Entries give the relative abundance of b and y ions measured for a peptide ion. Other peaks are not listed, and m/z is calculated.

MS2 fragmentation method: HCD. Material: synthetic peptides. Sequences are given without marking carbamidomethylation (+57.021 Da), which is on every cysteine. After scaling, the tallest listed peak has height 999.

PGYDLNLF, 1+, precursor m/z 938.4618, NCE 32
- 155.081(110) [b2]
- 279.170(30) [y2]
- 318.145(170) [b3]
- 433.172(999) [b4]
- 546.256(440) [b5]
- 660.299(290) [b6]
- 773.383(260) [b7]

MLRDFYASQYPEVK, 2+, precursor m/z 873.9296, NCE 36
- 147.113(460) [y1]
- 245.132(40) [b2]
- 246.181(859) [y2]
- 375.224(40) [y3]
- 401.233(110) [b3]
- 449.218(40) [b7^2]
- 461.237(50) [y8^2]
- 472.277(899) [y4]
- 492.734(90) [b8^2]
- 516.260(170) [b4]
- 635.340(210) [y5]
- 638.295(40) [b10^2]
- 663.328(100) [b5]
- 826.392(260) [b6]
- 850.430(40) [y7]
- 897.429(380) [b7]
- 921.468(20) [y8]
- 984.461(320) [b8]
- 1084.531(599) [y9]
- 1112.519(999) [b9]
- 1231.599(40) [y10]
- 1275.583(509) [b10]
- 1501.678(210) [b12]

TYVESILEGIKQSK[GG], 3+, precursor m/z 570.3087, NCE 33
- 261.156(200) [y1]
- 265.118(999) [b2]
- 348.188(190) [y2]
- 364.187(130) [b3]
- 476.246(70) [y3]
- 493.229(30) [b4]
- 508.790(140) [y8^2]
- 565.332(60) [y9^2]
- 580.261(40) [b5]
- 604.341(440) [y4]
- 608.848(70) [y10^2]
- 673.370(230) [y11^2]
- 717.425(250) [y5]
- 722.904(140) [y12^2]
- 774.447(719) [y6]
- 903.489(649) [y7]
- 1016.573(579) [y8]
- 1129.658(70) [y9]
- 1216.690(150) [y10]

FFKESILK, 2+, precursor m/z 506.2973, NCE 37
- 147.113(620) [y1]
- 260.197(410) [y2]
- 295.144(105) [b2]
- 359.229(126) [y6^2]
- 373.281(74) [y3]
- 423.239(63) [b3]
- 432.763(221) [y7^2]
- 460.313(305) [y4]
- 552.282(116) [b4]
- 589.356(610) [y5]
- 639.314(116) [b5]
- 717.451(999) [y6]
- 752.398(105) [b6]
- 864.519(337) [y7]

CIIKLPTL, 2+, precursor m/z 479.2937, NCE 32
- 132.102(290) [y1]
- 233.150(140) [y2]
- 274.122(420) [b2]
- 330.202(999) [y3]
- 387.206(200) [b3]
- 443.286(210) [y4]
- 571.381(150) [y5]
- 628.385(300) [b5]
- 684.465(330) [y6]
- 826.486(100) [b7]